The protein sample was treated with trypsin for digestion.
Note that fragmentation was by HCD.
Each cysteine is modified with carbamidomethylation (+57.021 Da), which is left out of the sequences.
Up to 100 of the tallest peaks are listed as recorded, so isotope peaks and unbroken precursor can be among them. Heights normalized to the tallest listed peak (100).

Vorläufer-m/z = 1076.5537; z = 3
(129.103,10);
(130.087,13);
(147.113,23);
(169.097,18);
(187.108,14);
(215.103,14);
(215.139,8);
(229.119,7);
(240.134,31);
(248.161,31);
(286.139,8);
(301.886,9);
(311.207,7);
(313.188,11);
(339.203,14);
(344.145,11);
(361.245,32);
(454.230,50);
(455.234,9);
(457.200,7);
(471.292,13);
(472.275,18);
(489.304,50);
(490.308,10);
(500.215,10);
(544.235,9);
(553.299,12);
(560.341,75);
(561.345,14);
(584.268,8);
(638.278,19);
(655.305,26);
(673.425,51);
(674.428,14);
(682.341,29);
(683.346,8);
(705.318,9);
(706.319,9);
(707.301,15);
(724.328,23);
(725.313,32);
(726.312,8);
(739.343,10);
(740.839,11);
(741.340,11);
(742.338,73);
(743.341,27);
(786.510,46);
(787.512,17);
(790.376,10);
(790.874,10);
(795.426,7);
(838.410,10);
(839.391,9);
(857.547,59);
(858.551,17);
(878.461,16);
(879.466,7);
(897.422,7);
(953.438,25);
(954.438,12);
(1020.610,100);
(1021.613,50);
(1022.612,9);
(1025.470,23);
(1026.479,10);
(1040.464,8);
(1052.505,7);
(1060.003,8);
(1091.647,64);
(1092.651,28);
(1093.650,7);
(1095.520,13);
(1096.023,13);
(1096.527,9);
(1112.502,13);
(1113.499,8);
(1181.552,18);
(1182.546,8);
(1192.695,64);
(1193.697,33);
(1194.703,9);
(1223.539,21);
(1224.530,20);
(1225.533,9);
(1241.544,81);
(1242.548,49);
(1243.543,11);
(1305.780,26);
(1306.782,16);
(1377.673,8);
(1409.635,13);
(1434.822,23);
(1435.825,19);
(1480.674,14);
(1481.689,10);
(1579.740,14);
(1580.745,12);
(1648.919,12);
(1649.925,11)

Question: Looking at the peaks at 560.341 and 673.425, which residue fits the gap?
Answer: A residue mass of 113.084, that of leucine or isoleucine (L/I), matches the observed gap of 113.084.

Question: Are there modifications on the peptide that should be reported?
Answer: No, there is none to report.

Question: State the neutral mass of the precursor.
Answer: Mass (neutral) 3226.639 Da, computed as (m/z − 1.00728) × 3.

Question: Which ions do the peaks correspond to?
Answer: 147.11 [y1], 248.16 [y2], 361.25 [y3], 489.30 [y4], 560.34 [y5], 673.43 [y6], 786.51 [y7], 857.55 [y8], 1020.61 [y9], 1091.65 [y10], 1192.70 [y11], 1305.78 [y12], 1434.82 [y13], 1648.92 [y15], 584.27 [b6], 655.31 [b7], 742.34 [b8], 839.39 [b9], 1025.47 [b10], 1112.50 [b11], 1241.54 [b12], 1409.64 [b14], 1480.67 [b15], 1579.74 [b16], 129.10 [y1-H2O], 130.09 [y1-NH3], 471.29 [y4-H2O], 472.28 [y4-NH3], 638.28 [b7-NH3], 724.33 [b8-H2O], 725.31 [b8-NH3], 1223.54 [b12-H2O], 169.10 [internal-PA], 187.11 [internal-VD-CO], 215.10 [internal-VD], 215.14 [internal-LT], 229.12 [internal-VE], 240.13 [internal-PAA], 286.14 [internal-TPS], 313.19 [internal-LAQ], 339.20 [internal-PAAV], 344.15 [internal-DVE], 454.23 [internal-PAAVD], 500.22 [internal-PWSE], 544.24 [internal-PSSNAS], 553.30 [internal-PAAVDV], 455.23 [internal-PAAVD M+1], 490.31 [y4 M+1], 561.35 [y5 M+1], 674.43 [y6 M+1], 726.31 [b8-NH3 M+1], 743.34 [b8 M+1], 787.51 [y7 M+1], 858.55 [y8 M+1], 1021.61 [y9 M+1], 1022.61 [y9 M+2], 1026.48 [b10 M+1], 1092.65 [y10 M+1], 1093.65 [y10 M+2], 1113.50 [b11 M+1], 1193.70 [y11 M+1], 1194.70 [y11 M+2], 1242.55 [b12 M+1], 1243.54 [b12 M+2], 1306.78 [y12 M+1], 1435.83 [y13 M+1], 1481.69 [b15 M+1], 1580.75 [b16 M+1], 1649.93 [y15 M+1]

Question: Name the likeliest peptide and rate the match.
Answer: {"PTPSSNASPWSEPAAVDVELTAYALLAQLTK": "99%"}

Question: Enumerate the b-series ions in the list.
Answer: b6, b7, b8, b9, b10, b11, b12, b14, b15 and b16.

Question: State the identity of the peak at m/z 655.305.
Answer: You are looking at b7 at m/z 655.305, which corresponds to the first 7 residues (PTPSSNA), charge 1+.